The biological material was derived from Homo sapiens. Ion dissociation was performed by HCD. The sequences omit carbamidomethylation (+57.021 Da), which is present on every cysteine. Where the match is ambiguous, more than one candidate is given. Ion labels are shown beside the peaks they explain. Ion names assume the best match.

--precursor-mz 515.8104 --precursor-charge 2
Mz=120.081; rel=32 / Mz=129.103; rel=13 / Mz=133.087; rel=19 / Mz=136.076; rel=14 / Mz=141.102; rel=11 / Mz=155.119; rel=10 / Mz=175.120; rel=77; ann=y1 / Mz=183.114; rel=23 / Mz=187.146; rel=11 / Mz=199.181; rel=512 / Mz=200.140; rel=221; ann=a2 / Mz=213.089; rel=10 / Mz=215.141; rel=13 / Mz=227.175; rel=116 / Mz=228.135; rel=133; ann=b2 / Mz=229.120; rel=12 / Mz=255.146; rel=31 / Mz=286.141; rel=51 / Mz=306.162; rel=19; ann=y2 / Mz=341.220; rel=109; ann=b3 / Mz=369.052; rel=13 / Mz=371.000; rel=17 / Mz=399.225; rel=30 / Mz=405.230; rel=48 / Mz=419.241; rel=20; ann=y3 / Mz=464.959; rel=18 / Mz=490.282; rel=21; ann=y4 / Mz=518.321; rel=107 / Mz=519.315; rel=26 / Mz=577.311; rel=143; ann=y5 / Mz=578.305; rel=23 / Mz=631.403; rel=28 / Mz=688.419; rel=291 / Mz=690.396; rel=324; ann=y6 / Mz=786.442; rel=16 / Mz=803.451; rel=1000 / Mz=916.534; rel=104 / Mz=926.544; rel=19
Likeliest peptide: NILISALMR (more likely than not, 75%); else NLILSAFPR (less likely, 25%)
Measured neutral mass: 1029.606 Da
Apparently also in the isolation window: IIDGLLVMR, charge 2, m/z 515.31; its peaks: b2 (227.18) | b4 (399.23) | y3 (405.23) | y5 (631.40) | y6 (688.42) | y7 (803.45) | y8 (916.53)